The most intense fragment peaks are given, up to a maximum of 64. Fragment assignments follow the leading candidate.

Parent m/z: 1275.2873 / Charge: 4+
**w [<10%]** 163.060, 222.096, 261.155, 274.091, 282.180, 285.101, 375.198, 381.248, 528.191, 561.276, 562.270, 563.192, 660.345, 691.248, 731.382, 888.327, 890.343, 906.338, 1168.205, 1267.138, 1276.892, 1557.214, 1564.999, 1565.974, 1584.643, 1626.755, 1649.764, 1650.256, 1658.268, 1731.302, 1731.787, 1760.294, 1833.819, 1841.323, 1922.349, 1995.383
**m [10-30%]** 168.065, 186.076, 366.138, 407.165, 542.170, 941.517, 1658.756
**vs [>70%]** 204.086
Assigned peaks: 261.155 y3, 375.198 y4, 561.276 y5, 660.345 y6, 731.382 y7, 941.517 y9, 890.343 b7, 168.065 HexNAc-2H2O, 186.076 HexNAc-H2O, 204.086 HexNAc, 274.091 NeuAc-H2O, 366.138 HexHexNAc, 528.191 Hex2HexNAc, 1168.205 Y2 3+, 1650.256 Y1 2+, 282.180 int. PIA, 381.248 int. VPIA
Assignment: MHYDQSQPPYYNVTAM(+15.99)NVPIAVWNGGK plus an N-glycan near 2002 Da; its composition is open (prob. 90%)

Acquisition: Cleaved with trypsin. Fragmentation: HCD.